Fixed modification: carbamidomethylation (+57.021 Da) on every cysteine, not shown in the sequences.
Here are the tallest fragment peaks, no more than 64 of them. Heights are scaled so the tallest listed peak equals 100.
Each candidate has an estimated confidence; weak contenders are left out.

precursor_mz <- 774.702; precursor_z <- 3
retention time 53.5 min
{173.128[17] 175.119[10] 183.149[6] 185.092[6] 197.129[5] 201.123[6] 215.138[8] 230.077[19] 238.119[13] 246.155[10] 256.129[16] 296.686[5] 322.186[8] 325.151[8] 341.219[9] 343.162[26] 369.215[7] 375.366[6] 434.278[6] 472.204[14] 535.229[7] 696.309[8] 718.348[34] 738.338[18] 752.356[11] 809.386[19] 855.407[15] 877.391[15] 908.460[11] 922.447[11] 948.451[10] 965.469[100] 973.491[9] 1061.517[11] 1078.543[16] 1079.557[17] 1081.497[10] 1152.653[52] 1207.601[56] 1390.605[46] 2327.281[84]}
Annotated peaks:
ion	m/z
y1 +R	175.119
y2 +A	246.155
y7	718.348
y8 +H	855.407
y13	1390.605
y14++ +I	752.356
y16++ +SY	877.391
b2 +SI	201.123
a2	173.128
internal PSA-H2O	238.119
internal PSA	256.129
internal IPSA	369.215
Best candidate: SIPSALSYIGADEYHGSQAEAR
Probability correct: 90%
Modifications: none | Matched intensity: 26% | Backbone bonds with an ion: 8 of 21 | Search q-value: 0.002 | Species: Candida albicans
Probable co-eluting peptide: NDIEIGVATEGEFR (2+), giving b2 230.077, y2 322.186, b3 343.162, b4 472.204, y6 738.338, y9 965.469, y11 1207.601

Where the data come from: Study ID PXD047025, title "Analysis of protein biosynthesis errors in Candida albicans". The sample is from Candida albicans. Recorded for this sample: strain: T0; genotype: wild type; material: cells; medium: YPD; time: exponential phase (OD 1.0-1.5). Peptides were produced with trypsin as the protease. For these measurements the instrument was Q Exactive.